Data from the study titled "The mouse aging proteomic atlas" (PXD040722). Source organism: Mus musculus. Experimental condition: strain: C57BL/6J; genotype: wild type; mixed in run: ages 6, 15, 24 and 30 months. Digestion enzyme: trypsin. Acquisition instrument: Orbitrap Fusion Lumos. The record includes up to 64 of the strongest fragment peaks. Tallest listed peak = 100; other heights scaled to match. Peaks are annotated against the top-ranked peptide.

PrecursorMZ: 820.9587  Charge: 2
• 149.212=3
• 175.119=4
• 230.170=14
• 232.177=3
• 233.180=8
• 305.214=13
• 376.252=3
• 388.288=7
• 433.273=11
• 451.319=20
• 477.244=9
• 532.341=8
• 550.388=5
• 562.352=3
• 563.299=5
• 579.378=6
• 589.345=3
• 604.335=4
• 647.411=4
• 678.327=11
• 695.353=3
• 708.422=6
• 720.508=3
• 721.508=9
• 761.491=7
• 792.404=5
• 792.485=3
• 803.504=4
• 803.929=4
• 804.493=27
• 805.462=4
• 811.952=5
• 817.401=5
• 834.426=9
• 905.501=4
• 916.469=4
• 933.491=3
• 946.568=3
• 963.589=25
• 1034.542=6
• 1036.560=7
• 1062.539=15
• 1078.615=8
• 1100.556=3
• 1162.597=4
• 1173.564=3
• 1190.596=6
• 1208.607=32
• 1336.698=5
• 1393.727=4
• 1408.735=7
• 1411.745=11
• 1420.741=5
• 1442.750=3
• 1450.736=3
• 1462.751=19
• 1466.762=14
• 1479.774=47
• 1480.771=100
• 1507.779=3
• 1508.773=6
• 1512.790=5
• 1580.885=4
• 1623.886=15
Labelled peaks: cleaved tag (305.214) | y1 (451.319) | y2-NH3 (562.352) | b2 (563.299) | y2 (579.378) | y7++ (604.335) | b3 (678.327) | y3 (708.422) | precursor-H2O++ (811.952) | b4-NH3 (817.401) | b4 (834.426) | a5 (905.501) | b5-NH3 (916.469) | b5 (933.491) | y5-NH3 (946.568) | y5 (963.589) | a6 (1034.542) | b6 (1062.539) | y6 (1078.615) | a7 (1162.597) | b7-NH3 (1173.564) | b7 (1190.596)
First choice: [TMTpro]-EEDRVEQK[TMTpro] [0.99]
Mods: a TMTpro tag on the N-terminus and a TMTpro tag on K8; Molecular formula: C57[13C]14H119N15[15N]4O24; Monoisotopic mass: 1639.9026 Da; Precursor mass error: +0.1 ppm; Explained intensity: 27%; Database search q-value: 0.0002; Precursor neutral mass: 1639.903 Da; Residues whose order the peaks leave open: none